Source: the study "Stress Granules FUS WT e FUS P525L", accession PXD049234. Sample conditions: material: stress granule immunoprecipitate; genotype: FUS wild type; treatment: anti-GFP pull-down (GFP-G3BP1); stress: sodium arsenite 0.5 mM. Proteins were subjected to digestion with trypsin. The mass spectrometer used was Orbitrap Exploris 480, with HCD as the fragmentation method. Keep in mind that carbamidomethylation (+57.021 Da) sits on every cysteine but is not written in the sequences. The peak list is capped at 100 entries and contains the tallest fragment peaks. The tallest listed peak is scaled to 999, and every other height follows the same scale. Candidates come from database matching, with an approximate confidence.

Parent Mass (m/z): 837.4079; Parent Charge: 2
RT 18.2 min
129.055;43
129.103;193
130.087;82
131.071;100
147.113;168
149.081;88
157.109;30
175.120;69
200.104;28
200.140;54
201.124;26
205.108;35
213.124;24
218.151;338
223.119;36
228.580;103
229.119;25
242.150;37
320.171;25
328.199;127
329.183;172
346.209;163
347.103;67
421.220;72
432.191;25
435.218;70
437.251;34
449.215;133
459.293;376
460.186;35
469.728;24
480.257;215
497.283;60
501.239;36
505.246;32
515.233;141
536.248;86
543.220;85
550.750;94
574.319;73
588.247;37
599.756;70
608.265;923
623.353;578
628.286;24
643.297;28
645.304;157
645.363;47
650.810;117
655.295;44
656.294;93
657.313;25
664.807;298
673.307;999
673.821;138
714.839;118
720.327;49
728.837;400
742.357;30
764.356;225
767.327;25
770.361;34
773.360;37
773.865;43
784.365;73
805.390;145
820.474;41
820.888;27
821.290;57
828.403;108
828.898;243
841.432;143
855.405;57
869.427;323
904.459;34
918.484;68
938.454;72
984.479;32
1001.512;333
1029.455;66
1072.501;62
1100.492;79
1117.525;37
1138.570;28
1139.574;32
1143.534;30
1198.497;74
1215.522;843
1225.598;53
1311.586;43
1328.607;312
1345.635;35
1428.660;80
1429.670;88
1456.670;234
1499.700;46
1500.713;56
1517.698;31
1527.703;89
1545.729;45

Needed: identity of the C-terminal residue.
The residue is lysine (K).

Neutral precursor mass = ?
With 1.00728 as the proton mass, (m/z − 1.00728) × 2 = 1672.801 Da.

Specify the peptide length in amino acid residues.
14 amino acid residues.

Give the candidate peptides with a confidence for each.
RYESHPVCADLQAK, probability 99%

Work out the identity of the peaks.
y1-H2O+ at 129.103, y1-NH3+ at 130.087, y1+ at 147.113, internal QA at 200.104, y2-H2O+ at 200.140, y2-NH3+ at 201.124, y2+ at 218.151, internal DL at 229.119, internal LQ at 242.150, b2+ at 320.171, y3-H2O+ at 328.199, y3-NH3+ at 329.183, y3+ at 346.209, internal CAD at 347.103, a3+ at 421.220, b3-NH3+ at 432.191, b7++ at 435.218, b3+ at 449.215, y4+ at 459.293, internal CADL at 460.186, b8++ at 515.233, b4+ at 536.248, internal PVCAD at 543.220, b9++ at 550.750, y5+ at 574.319, b10-NH3++ at 599.756, b10++ at 608.265, y6+ at 645.363, b5-H2O+ at 655.295, b11-NH3++ at 656.294, b11++ at 664.807, b5+ at 673.307, b12-NH3++ at 720.327, b12++ at 728.837, b13++ at 764.356, b6+ at 770.361, y7+ at 805.390, p-H2O++ at 828.403, p-NH3++ at 828.898, a7+ at 841.432, b7+ at 869.427, y8+ at 904.459, y9-NH3+ at 984.479, y9+ at 1001.512, b8+ at 1029.455, a9+ at 1072.501, b9+ at 1100.492, y10+ at 1138.570, y10+ M+1 at 1139.574, b10-NH3+ at 1198.497, b10+ at 1215.522, y11+ at 1225.598, b11-NH3+ at 1311.586, b11+ at 1328.607, b12+ at 1456.670, y13-H2O+ at 1499.700, y13-H2O+ M+1 at 1500.713, y13+ at 1517.698, b13+ at 1527.703

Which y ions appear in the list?
y1, y2, y3, y4, y5, y6, y7, y8, y9, y10, y11 and y13.

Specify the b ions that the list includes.
b2, b3, b4, b5, b6, b7, b8, b9, b10, b11, b12 and b13.